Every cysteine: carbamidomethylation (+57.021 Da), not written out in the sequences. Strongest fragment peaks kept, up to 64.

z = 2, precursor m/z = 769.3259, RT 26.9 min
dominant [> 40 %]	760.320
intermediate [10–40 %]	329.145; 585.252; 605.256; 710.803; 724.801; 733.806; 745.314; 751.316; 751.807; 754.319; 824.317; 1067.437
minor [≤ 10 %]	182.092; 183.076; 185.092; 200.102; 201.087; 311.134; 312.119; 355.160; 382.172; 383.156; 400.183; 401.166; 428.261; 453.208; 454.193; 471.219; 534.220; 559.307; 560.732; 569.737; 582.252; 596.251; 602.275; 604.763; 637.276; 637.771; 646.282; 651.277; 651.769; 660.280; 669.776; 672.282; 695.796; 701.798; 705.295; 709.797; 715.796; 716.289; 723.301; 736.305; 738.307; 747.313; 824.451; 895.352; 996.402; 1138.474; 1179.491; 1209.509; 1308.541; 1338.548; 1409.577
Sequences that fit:
1) QAEAAATAPSPSAQEA with a calcium ion in place of two protons (+37.947 Da) (unlocalised)	0.90
Protein match: Uncharacterized protein (CTHT_0028990, G0S812)
Organism: Chaetomium thermophilum
Neutral mass: 1536.637 Da
Explained peaks:
ion	m/z
y8	824.317
y9	895.352
y10	996.402
y11	1067.437
y12	1138.474
y13	1209.509
y14	1338.548
y15	1409.577
b2	200.102
b3	329.145
b4	400.183
b5	471.219
b2-H2O	182.092
b2-NH3	183.076
b3-H2O	311.134
b3-NH3	312.119
b4-H2O	382.172
b4-NH3	383.156
b5-H2O	453.208
b5-NH3	454.193
precursor-H2O^2	760.320
internal-PS	185.092
internal-AE	201.087

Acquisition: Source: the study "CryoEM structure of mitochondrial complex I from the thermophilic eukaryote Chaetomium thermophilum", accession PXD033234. Derived from Thermochaetoides thermophila. Recorded for this sample: material: purified mitochondrial complex I. The digest was prepared with trypsin. Instrument used: Orbitrap Fusion Lumos. Fragmentation used: HCD.